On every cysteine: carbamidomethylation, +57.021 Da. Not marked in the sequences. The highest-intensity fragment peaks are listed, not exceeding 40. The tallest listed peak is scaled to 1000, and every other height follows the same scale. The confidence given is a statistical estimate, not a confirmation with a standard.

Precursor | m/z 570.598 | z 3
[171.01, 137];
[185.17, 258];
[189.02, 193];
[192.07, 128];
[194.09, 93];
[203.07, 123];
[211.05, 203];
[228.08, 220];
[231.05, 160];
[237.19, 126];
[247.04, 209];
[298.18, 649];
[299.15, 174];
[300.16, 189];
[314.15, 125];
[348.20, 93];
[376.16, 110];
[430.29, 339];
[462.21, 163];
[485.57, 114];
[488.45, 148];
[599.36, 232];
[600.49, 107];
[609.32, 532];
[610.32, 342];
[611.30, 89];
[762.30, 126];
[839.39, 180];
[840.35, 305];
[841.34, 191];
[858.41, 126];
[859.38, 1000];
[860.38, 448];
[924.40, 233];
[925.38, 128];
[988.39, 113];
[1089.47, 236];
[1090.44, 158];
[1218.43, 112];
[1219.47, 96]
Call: VQYTETEPYHNYR[+10.0083]
Certainty: confident
Calculated mass: 1708.7721 Da
Bond coverage: 10 of 12
Taxon: Homo sapiens
Stretches of unproven order: V1-Q2, Y3-T4
Annotated peaks: {"185.17": "y1", "211.05": "b2-NH3", "228.08": "b2", "300.16": "y4(2+)", "348.20": "y2", "430.29": "y6(2+)", "462.21": "y3", "599.36": "y4", "600.49": "y4+i", "762.30": "y5", "859.38": "y6", "860.38": "y6+i", "988.39": "y7", "1089.47": "y8", "1090.44": "y8+i", "1218.43": "y9", "1219.47": "y9+i"}

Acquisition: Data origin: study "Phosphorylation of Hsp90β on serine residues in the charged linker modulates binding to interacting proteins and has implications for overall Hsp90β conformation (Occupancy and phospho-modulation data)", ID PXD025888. Origin (species): Homo sapiens. Acquired on Orbitrap Fusion. Fragment tolerance: 0.5 m/z.